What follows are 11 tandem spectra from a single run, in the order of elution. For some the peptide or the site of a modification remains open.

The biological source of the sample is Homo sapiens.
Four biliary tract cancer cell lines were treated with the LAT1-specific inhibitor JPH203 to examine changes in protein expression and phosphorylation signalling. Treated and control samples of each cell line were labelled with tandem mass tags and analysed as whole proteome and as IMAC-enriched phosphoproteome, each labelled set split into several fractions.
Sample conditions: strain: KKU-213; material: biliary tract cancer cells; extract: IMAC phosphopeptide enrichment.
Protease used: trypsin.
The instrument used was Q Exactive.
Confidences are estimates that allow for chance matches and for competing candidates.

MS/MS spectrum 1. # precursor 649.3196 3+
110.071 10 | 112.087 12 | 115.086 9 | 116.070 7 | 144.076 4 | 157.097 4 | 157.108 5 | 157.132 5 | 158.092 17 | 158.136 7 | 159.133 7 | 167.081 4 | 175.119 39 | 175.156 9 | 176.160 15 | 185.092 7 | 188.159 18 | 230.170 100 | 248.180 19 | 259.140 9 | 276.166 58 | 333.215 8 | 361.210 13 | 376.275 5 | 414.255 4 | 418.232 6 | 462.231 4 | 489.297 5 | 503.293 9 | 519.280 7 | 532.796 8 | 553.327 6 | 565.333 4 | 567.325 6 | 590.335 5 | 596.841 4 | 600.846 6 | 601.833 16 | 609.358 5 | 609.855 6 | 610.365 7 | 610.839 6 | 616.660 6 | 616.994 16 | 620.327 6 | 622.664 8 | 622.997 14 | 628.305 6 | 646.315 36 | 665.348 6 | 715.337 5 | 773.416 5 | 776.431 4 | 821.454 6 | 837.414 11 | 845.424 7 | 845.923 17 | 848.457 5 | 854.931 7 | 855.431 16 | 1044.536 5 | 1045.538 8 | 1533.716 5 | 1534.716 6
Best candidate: [TMT6plex]-MGTEK[TMT6plex]QS[Phospho]PSGETR
Estimated probability: 99%
Intensity explained: 52% | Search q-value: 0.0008
Fragment matches:
* 230.170 = intact tag
* 276.166 = y2
* 175.119 = y1
* 646.315 = y6
* 158.092 = y1-NH3
* 601.833 = b7-H3PO4 2+
* 361.210 = b1
* 112.087 = Imm-R-NH3
* 259.140 = y2-NH3
* 503.293 = b5 2+
* 333.215 = a1
* 519.280 = b3
* 418.232 = b2
* 665.348 = y10-H3PO4 2+
* 616.660 = parent-H3PO4 3+
* 628.305 = y6-H2O
* 567.325 = b6 2+
* 715.337 = y7-H3PO4
* 157.108 = y1-H2O
* 462.231 = y4

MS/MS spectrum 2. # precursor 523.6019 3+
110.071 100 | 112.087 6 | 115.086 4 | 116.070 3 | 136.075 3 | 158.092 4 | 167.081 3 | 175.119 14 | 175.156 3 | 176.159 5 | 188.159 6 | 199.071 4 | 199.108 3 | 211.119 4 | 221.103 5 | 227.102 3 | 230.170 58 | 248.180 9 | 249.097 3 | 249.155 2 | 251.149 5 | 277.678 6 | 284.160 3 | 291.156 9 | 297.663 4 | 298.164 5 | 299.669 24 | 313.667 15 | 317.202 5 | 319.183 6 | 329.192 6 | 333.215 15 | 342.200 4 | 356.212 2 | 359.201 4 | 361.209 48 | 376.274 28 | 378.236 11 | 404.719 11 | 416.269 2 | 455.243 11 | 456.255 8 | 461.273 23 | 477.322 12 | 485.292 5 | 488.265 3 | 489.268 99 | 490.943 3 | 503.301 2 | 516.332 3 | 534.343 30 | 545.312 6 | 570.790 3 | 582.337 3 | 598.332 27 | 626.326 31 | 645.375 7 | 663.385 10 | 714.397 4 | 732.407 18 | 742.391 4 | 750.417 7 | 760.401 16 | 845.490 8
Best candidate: [TMT6plex]-MQHLS[Phospho]EGTK[TMT6plex]
Estimated probability: 99%
Intensity explained: 69% | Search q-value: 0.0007
Fragment matches:
* 110.071 = Imm-H
* 489.268 = b2
* 230.170 = intact tag
* 361.209 = b1
* 626.326 = b3
* 534.343 = y3
* 376.274 = y1
* 598.332 = a3
* 461.273 = a2
* 732.407 = y5-H3PO4
* 313.667 = b3 2+
* 333.215 = a1
* 477.322 = y2
* 404.719 = b5-H3PO4 2+
* 663.385 = y4
* 845.490 = y6-H3PO4
* 645.375 = y4-H2O
* 251.149 = HL internal
* 516.332 = y3-H2O
* 490.943 = parent-H3PO4 3+

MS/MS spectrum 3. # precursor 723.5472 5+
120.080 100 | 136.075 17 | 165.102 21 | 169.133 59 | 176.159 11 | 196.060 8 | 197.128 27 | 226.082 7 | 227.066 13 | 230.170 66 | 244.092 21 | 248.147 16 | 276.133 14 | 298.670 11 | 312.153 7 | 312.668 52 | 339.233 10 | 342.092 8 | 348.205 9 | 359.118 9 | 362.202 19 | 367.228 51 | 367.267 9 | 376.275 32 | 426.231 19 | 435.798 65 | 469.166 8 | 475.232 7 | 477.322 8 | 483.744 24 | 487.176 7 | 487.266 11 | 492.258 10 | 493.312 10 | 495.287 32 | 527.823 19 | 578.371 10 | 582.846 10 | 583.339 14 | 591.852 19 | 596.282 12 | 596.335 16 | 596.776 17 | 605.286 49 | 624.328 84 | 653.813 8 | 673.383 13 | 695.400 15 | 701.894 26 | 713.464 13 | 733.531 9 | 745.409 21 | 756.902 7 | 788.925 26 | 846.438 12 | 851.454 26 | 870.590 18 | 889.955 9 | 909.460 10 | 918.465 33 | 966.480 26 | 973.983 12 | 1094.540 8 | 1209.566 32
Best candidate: [TMT6plex]-HQEVQDQDPVFQGSDSSGYQS[Phospho]DHK[TMT6plex]K[TMT6plex]
Estimated probability: 99%
Intensity explained: 84%
Fragment matches:
* 120.080 = Imm-F
* 624.328 = b3
* 230.170 = intact tag
* 435.798 = y3 2+
* 169.133 = PV-CO internal
* 312.668 = b3 2+
* 367.228 = b1
* 605.286 = b8 2+
* 918.465 = y13-H3PO4 2+
* 376.275 = y1
* 495.287 = b2
* 1209.566 = b8
* 197.128 = PV internal
* 701.894 = y8-H3PO4 2+
* 966.480 = b6
* 851.454 = b5
* 788.925 = y10-H3PO4 2+
* 483.744 = b6 2+
* 244.092 = QD internal
* 745.409 = y9-H3PO4 2+
* 591.852 = y6-H3PO4 2+
* 362.202 = b4 2+
* 426.231 = b5 2+
* 527.823 = y5-H3PO4 2+
* 870.590 = y3
* 136.075 = Imm-Y
* 596.776 = b8-NH3 2+
* 248.147 = b2 2+
* 596.335 = a3
* 276.133 = FQ internal
* 673.383 = y7-H3PO4 2+
* 596.282 = b8-H2O 2+
* 846.438 = y11-H3PO4 2+
* 493.312 = y4 2+
* 339.233 = a1
* 359.118 = DQD internal
* 889.955 = y12-H3PO4 2+
* 367.267 = y2 2+
* 733.531 = y2
* 653.813 = b9 2+
* 1094.540 = b7
* 475.232 = b6-NH3 2+
* 312.153 = DPV internal
* 487.176 = QDQD internal

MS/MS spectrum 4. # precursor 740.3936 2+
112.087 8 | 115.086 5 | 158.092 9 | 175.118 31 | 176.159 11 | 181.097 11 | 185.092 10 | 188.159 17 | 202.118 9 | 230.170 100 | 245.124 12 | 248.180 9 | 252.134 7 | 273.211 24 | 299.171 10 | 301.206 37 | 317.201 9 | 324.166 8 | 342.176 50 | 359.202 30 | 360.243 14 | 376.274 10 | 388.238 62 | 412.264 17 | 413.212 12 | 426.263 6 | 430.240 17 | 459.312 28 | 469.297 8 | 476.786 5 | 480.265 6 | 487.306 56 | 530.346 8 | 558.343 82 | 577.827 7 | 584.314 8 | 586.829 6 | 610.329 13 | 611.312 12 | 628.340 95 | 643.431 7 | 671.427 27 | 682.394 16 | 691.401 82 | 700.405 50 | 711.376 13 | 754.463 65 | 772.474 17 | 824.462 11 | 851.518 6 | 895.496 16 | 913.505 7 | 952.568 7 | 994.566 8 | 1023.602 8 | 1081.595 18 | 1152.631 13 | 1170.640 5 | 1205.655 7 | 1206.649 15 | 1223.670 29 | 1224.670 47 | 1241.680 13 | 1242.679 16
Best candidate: [TMT6plex]-ASVALT[Phospho]PTAPSR
Estimated probability: 98%
Intensity explained: 71%
Fragment matches:
* 230.170 = intact tag
* 628.340 = y6
* 558.343 = b4
* 691.401 = parent-H3PO4 2+
* 754.463 = b6-H3PO4
* 388.238 = b2
* 487.306 = b3
* 342.176 = y3-NH3
* 301.206 = b1
* 175.118 = y1
* 359.202 = y3
* 459.312 = a3
* 671.427 = b5
* 273.211 = a1
* 1081.595 = y11-H3PO4
* 430.240 = y4
* 895.496 = y9-H3PO4
* 360.243 = a2
* 610.329 = y6-H2O
* 711.376 = y7-H3PO4
* 611.312 = y6-NH3
* 413.212 = y4-NH3
* 245.124 = y2-NH3
* 824.462 = y8-H3PO4
* 185.092 = PS internal
* 158.092 = y1-NH3
* 112.087 = Imm-R-NH3
* 994.566 = y10-H3PO4
* 469.297 = b3-H2O
* 530.346 = a4
* 1023.602 = b9-H3PO4
* 952.568 = b8-H3PO4
* 643.431 = a5
* 851.518 = b7-H3PO4

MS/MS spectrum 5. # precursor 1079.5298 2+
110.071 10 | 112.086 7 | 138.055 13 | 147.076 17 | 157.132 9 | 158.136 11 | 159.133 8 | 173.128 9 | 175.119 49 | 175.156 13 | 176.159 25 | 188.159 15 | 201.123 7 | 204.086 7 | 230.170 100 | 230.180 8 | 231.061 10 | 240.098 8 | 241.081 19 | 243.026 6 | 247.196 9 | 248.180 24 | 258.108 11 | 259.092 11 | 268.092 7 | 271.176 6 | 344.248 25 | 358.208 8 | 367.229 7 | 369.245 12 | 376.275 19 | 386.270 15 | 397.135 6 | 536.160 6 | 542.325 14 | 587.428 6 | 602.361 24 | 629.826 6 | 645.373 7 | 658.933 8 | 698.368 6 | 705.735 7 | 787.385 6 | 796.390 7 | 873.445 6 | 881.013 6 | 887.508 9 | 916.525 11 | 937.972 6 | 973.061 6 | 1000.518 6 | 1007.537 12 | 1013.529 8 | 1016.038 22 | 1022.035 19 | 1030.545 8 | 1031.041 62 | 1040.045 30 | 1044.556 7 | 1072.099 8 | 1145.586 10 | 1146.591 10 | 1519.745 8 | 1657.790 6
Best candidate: [TMT6plex]-RSS[Phospho]MIETGQGAEGGLSLR
Estimated probability: 65%
Alternative assignments: [TMT6plex]-RS[Phospho]SMIETGQGAEGGLSLR (20%)
Positional isomers that this scan does not fully resolve.
Fragment matches (first sequence):
* 230.170 = intact tag
* 175.119 = y1
* 602.361 = y6
* 386.270 = b1
* 542.325 = b3-H3PO4
* 1146.591 = y12 isotope
* 1145.586 = y12
* 358.208 = y3-NH3
* 1030.545 = parent-H3PO4 2+
* 112.086 = Imm-R-NH3
* 629.826 = b10-H3PO4 2+
* 271.176 = y2-NH3

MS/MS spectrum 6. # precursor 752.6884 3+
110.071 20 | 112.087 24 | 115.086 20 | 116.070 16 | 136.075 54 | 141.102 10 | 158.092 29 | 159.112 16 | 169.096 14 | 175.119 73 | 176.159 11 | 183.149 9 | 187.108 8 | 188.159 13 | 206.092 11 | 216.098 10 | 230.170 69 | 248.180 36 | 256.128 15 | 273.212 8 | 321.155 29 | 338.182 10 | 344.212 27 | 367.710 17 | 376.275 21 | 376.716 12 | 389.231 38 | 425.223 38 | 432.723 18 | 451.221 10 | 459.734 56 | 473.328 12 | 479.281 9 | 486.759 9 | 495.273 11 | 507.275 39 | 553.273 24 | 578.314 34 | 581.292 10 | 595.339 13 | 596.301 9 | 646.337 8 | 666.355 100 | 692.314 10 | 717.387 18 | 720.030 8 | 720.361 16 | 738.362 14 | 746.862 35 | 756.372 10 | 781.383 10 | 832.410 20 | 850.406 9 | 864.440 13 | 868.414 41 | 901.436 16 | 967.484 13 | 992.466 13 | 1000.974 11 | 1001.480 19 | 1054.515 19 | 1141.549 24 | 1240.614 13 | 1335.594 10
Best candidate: [TMT6plex]-NYARDS[Phospho]VSSVSDISQYR
Estimated probability: 99%
Intensity explained: 67% | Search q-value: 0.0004
Fragment matches:
* 666.355 = y5
* 175.119 = y1
* 230.170 = intact tag
* 459.734 = b6-H3PO4 2+
* 136.075 = Imm-Y
* 868.414 = y7
* 507.275 = b2
* 425.223 = b5 2+
* 746.862 = b12-H3PO4 2+
* 578.314 = b3
* 158.092 = y1-NH3
* 321.155 = y2-NH3
* 344.212 = b1
* 1141.549 = y10
* 553.273 = y4
* 112.087 = Imm-R-NH3
* 832.410 = b5-NH3
* 1054.515 = y9
* 717.387 = b4-NH3
* 367.710 = b4 2+
* 159.112 = VS-CO internal
* 720.361 = parent-H3PO4 3+ isotope
* 169.096 = VS-H2O internal
* 967.484 = y8
* 1240.614 = y11
* 338.182 = y2
* 216.098 = SQ internal
* 781.383 = y6
* 850.406 = y7-H2O
* 479.281 = a2
* 596.301 = b9-H3PO4 2+
* 720.030 = parent-H3PO4 3+
* 187.108 = VS internal

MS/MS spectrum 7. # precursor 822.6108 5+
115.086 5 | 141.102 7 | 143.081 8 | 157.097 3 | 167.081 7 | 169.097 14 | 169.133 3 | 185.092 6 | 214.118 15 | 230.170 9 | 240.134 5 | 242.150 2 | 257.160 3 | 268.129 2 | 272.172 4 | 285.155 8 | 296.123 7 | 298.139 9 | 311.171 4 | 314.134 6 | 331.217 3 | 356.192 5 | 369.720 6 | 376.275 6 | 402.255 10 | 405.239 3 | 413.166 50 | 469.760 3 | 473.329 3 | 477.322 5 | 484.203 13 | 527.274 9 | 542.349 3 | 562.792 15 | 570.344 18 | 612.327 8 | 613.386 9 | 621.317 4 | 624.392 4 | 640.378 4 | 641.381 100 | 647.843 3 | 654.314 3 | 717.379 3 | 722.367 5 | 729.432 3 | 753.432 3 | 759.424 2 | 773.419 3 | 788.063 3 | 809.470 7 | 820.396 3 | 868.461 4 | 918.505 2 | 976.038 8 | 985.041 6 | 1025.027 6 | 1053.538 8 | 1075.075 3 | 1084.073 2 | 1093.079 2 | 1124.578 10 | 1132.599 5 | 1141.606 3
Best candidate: [TMT6plex]-TAPAAPAEDAVAAAAAAPSEPSEPSRPS[Phospho]PQPK[TMT6plex]PRT[Phospho]P
Estimated probability: 50%
Alternative assignments: [TMT6plex]-TAPAAPAEDAVAAAAAAPSEPSEPS[Phospho]RPSPQPK[TMT6plex]PRT[Phospho]P (15%); [TMT6plex]-TAPAAPAEDAVAAAAAAPSEPSEPS[Phospho]RPS[Phospho]PQPK[TMT6plex]PRTP (10%)
Positional isomers that this scan does not fully resolve.
Fragment matches (first sequence):
* 641.381 = b5
* 413.166 = PAED internal
* 570.344 = b4
* 214.118 = AAA internal
* 484.203 = PAEDA internal
* 402.255 = b2
* 1124.578 = b10
* 230.170 = intact tag
* 298.139 = PAE internal
* 613.386 = a5
* 285.155 = AAAA internal
* 1053.538 = b9
* 296.123 = PSE-H2O internal
* 809.470 = b7
* 1025.027 = y16-H3PO4 2+
* 314.134 = PSE internal
* 240.134 = APA internal
* 1132.599 = y7
* 311.171 = APAA internal
* 868.461 = y13-H3PO4 2+
* 331.217 = b1
* 542.349 = a4
* 242.150 = AVA internal

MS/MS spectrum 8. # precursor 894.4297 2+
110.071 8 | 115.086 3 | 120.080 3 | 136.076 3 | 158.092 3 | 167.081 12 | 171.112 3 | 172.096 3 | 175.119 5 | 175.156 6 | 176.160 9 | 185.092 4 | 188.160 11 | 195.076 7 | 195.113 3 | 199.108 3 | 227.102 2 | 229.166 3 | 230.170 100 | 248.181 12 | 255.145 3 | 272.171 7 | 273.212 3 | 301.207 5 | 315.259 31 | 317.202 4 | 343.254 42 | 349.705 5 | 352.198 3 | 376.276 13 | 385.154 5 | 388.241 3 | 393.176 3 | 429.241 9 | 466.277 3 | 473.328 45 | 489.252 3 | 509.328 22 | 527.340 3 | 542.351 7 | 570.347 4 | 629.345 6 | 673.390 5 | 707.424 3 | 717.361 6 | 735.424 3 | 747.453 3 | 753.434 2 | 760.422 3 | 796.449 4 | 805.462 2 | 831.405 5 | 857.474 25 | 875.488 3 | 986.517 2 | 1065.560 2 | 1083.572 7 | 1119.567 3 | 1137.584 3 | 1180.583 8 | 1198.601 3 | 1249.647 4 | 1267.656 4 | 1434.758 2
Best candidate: [TMT6plex]-LPS[Phospho]PEPSMS[Phospho]PK[TMT6plex]
Estimated probability: 98%
Intensity explained: 63%
Fragment matches:
* 230.170 = intact tag
* 473.328 = y2
* 343.254 = b1
* 315.259 = a1
* 857.474 = y6-H3PO4
* 509.328 = b3-H3PO4
* 376.276 = y1
* 167.081 = PS-H2O internal
* 429.241 = y6-H3PO4 2+
* 1083.572 = y8-H3PO4
* 542.351 = y3-H3PO4
* 673.390 = y4-H3PO4
* 185.092 = PS internal
* 735.424 = b5-H3PO4
* 199.108 = PE-CO internal
* 760.422 = y5-H3PO4
* 986.517 = y7-H3PO4
* 227.102 = PE internal

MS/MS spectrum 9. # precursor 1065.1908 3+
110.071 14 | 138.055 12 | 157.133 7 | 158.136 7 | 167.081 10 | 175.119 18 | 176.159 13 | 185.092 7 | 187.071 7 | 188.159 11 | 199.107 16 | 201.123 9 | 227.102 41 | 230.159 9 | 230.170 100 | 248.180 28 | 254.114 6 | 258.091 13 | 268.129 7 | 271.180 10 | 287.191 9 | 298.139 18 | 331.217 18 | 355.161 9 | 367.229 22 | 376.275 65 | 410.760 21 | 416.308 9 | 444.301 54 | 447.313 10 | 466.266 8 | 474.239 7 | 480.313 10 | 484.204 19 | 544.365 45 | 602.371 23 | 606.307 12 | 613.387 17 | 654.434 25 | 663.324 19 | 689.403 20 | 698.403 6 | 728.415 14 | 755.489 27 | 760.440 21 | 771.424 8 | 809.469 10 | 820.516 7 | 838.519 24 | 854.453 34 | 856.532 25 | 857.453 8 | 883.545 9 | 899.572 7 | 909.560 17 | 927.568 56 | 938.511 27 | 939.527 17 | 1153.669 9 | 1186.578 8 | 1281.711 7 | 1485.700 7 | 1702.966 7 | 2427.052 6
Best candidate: [TMT6plex]-TLPLTTAPEAGEVTPSDSGGQEDS[Phospho]PAK[TMT6plex]
Estimated probability: 99%
Intensity explained: 52%
Fragment matches:
* 230.170 = intact tag
* 376.275 = y1
* 927.568 = b7
* 444.301 = b2
* 544.365 = y3
* 755.489 = b5
* 654.434 = b4
* 856.532 = b6
* 838.519 = b6-H2O
* 484.204 = PEAGE internal
* 298.139 = APE internal
* 331.217 = b1
* 613.387 = y4-H3PO4
* 909.560 = b7-H2O
* 728.415 = y5-H3PO4
* 447.313 = y2
* 416.308 = a2
* 355.161 = PEAG internal
* 1153.669 = b9
* 857.453 = y6-H3PO4
* 1186.578 = y10-H3PO4
* 1281.711 = b11
* 1485.700 = y13-H3PO4
* 899.572 = a7

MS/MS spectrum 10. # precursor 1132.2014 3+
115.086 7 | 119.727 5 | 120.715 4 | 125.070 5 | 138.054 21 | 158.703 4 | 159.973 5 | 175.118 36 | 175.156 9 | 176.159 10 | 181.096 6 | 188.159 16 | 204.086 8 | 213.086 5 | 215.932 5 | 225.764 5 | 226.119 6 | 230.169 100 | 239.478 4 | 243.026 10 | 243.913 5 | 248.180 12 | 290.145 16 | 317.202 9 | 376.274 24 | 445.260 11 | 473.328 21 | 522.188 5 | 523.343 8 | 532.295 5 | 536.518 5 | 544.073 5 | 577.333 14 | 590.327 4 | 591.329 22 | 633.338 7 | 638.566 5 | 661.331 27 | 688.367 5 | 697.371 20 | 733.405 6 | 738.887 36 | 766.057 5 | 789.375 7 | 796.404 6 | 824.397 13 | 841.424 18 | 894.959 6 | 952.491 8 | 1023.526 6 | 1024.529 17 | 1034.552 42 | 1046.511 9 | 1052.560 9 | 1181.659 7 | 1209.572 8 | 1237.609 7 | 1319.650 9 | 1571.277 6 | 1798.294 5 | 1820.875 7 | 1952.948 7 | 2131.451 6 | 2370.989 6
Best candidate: [TMT6plex]-SQSEYK[TMT6plex]PDT[Phospho]PQSGLEYSGIQELEDR
Estimated probability: 90%
Intensity explained: 48% | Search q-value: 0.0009
Fragment matches:
* 230.169 = intact tag
* 738.887 = b9-H3PO4 2+
* 175.118 = y1
* 661.331 = b4
* 591.329 = b6 2+
* 697.371 = b8 2+
* 290.145 = y2
* 824.397 = b5
* 445.260 = b2
* 1046.511 = y9
* 317.202 = b1
* 1209.572 = y10
* 789.375 = y6
* 1820.875 = y16
* 633.338 = a4
* 1181.659 = b6
* 894.959 = b12-H3PO4 2+
* 796.404 = a5
* 733.405 = YK[TMT6plex]PD internal
* 688.367 = b8-H2O 2+
* 532.295 = b3

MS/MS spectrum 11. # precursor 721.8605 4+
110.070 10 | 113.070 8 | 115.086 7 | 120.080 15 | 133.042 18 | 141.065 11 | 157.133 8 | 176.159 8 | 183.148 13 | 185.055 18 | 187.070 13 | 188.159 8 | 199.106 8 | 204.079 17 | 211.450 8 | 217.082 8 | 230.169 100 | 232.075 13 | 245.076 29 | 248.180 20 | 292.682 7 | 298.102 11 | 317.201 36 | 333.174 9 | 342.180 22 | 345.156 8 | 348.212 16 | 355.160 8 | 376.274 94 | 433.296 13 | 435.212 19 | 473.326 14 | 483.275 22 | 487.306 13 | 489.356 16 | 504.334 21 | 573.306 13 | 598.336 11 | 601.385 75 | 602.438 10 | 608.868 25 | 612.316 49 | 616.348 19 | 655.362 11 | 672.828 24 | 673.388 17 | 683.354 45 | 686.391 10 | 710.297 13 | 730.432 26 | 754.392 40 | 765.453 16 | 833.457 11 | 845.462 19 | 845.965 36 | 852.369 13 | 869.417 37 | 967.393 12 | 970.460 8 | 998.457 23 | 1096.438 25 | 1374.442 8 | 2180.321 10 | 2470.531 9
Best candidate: [TMT6plex]-SPS[Phospho]EAADEVC[Carbamidomethyl]ALEEK[TMT6plex]EPQK[TMT6plex]
Estimated probability: 95%
Intensity explained: 71% | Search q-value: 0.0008
Fragment matches:
* 230.169 = intact tag
* 376.274 = y1
* 601.385 = y3
* 612.316 = b4-H3PO4
* 683.354 = b5-H3PO4
* 754.392 = b6-H3PO4
* 869.417 = b7-H3PO4
* 845.965 = y10 2+ isotope
* 317.201 = b1
* 245.076 = DE internal
* 730.432 = y4
* 608.868 = y6 2+
* 1096.438 = b8
* 998.457 = b8-H3PO4
* 483.275 = b3-H3PO4
* 504.334 = y2
* 845.462 = y10 2+
* 616.348 = EEK[TMT6plex] internal
* 133.042 = Imm-C(cam)
* 204.079 = C[Carbamidomethyl]A-CO internal
* 673.388 = y7 2+
* 765.453 = y9 2+
* 232.075 = C[Carbamidomethyl]A internal
* 487.306 = y2-NH3
* 187.070 = AD internal
* 852.369 = b6
* 710.297 = b4
* 967.393 = b7
* 598.336 = EEK[TMT6plex]-H2O internal
* 345.156 = C[Carbamidomethyl]AL internal
* 355.160 = EPQ internal
* 217.082 = DE-CO internal
* 292.682 = y3-NH3 2+